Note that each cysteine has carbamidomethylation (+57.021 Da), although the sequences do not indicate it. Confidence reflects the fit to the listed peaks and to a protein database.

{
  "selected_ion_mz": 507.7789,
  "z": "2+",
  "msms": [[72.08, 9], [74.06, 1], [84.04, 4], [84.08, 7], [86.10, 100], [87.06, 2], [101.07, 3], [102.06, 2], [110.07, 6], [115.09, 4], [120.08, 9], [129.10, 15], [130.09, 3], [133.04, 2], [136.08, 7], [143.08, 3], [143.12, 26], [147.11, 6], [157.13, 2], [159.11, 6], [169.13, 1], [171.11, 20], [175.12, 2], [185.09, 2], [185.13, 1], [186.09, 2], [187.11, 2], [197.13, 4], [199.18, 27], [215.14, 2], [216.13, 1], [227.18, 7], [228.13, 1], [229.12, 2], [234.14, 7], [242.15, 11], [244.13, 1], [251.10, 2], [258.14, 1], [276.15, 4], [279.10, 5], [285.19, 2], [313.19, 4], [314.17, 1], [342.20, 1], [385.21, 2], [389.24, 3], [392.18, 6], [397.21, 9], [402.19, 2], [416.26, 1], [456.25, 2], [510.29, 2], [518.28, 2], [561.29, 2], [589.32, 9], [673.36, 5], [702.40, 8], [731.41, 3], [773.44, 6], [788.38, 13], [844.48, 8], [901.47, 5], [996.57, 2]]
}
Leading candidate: ILDYIYSK
Reliability: 0.99
Competing matches: none in contention
Modified residues: none
Calculated monoisotopic mass: 1013.5433 Da
Error: -0.1 ppm
Matched intensity: 55%
Bond coverage: 7 of 7
Observed mass: 1013.543 Da
Fragment assignments: 86.10: immonium L/I, 199.18: a2, 129.10: y1-H2O, 788.38: y6, 397.21: y3, 84.08: immonium K-NH3, 227.18: b2, 234.14: y2, 136.08: immonium Y, 392.18: int(LDY), 147.11: y1, 901.47: y7, 279.10: int(DY), 673.36: y5, 130.09: y1-NH3, 510.29: y4, 229.12: int(LD), 251.10: int(YS), 342.20: b3, 216.13: y2-H2O

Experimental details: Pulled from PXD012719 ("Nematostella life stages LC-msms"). Sample organism: Nematostella vectensis. Protein digestion was performed with trypsin. The experiment used Q Exactive as its mass spectrometer. These are deconvoluted peaks, so an ion of higher charge, the precursor included, can appear at its 1+ m/z.